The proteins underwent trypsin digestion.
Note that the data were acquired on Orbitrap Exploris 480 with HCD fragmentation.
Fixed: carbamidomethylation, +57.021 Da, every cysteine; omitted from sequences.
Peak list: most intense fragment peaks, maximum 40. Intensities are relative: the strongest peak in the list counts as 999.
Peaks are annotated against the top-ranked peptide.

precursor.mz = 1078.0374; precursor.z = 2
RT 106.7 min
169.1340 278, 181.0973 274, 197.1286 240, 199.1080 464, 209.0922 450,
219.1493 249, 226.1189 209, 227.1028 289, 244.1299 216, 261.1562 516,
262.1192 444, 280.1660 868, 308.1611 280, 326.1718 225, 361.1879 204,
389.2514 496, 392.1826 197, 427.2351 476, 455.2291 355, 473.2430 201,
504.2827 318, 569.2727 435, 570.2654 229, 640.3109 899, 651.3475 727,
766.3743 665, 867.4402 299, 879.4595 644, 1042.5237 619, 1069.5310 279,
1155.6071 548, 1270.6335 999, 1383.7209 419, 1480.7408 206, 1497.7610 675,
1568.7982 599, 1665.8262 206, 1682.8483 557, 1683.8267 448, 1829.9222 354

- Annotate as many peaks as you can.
  261.16 is y2 +NK; 389.25 is y3 +K; 504.28 is y4 +D; 651.35 is y5 +F; 766.37 is y6 +D; 879.46 is y7 +L; 1042.52 is y8 +Y; 1155.61 is y9 +L; 1270.63 is y10 +D; 1383.72 is y11 +I; 1497.76 is y12 +N; 1568.80 is y13 +A; 1682.85 is y14 +N; 1829.92 is y15 +F; 227.10 is b2 +EP; 326.17 is b3 +V; 473.24 is b4 +F; 244.13 is y2-NH3; 1480.74 is y12-NH3; 1665.83 is y14-NH3; 209.09 is b2-H2O; 308.16 is b3-H2O; 455.23 is b4-H2O; 569.27 is b5-H2O; 640.31 is b6-H2O; 867.44 is b8-H2O; 199.11 is a2; 1069.53 is parent-NH3++; 169.13 is PV-CO internal; 197.13 is PV internal; 262.12 is FN internal; 361.19 is VFN internal; 392.18 is DLY internal

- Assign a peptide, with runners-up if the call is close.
  EPVFNANIDLYLDFDKNK (confidence 0.99)

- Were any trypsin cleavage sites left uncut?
  n = 1; after K16.

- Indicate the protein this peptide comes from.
  Apolipophorins (A0A8R2AHC4), residues 1470 to 1487; the same sequence is also encoded elsewhere (other genes: 2).

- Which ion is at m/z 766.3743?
  At m/z 766.3743: y6, corresponding to the last 6 residues (DFDKNK), charge 1+.